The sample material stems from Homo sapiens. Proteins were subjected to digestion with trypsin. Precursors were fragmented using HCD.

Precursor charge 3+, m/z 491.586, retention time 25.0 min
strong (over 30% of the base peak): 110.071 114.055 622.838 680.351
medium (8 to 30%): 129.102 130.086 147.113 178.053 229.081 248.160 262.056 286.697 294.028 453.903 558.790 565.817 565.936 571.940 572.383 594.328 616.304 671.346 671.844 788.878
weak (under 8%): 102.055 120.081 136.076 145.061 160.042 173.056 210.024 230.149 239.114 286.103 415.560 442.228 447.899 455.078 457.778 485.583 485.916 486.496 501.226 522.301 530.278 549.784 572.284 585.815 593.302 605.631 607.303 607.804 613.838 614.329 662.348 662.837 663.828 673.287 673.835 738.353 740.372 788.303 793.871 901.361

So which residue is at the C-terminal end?
Lysine, i.e. K.

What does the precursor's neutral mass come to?
1471.736 Da, obtained as 3 × (m/z − 1.00728).

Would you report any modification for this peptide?
Yes, this peptide has acetylation on the N-terminus.

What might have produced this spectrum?
1. (ac)-ADGGSERADGRIVK, probability 0.99

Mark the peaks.
y(13) 2+ (680.351), y(12) 2+ (622.838), b(1) (114.055), y(11) 2+ (594.328), y(1)-H2O (129.102), y(13)-NH3 2+ (671.844), y(13)-H2O 2+ (671.346), y(1) (147.113), y(1)-NH3 (130.086), y(5) 2+ (286.697), b(2) (229.081), y(5) (572.383), y(13) 3+ (453.903), y(10) 2+ (565.817), y(12)-NH3 2+ (614.329), y(12)-H2O 2+ (613.838), y(12) 3+ (415.560), parent-H2O 3+ isotope (485.916), y(8) 2+ (457.778), b(9) (901.361), y(11)-NH3 2+ (585.815), b(3) (286.103), y(9) 2+ (522.301), parent-H2O 3+ (485.583), int DG (173.056), immonium E (102.055), b(13) 2+ (663.828), int GS (145.061)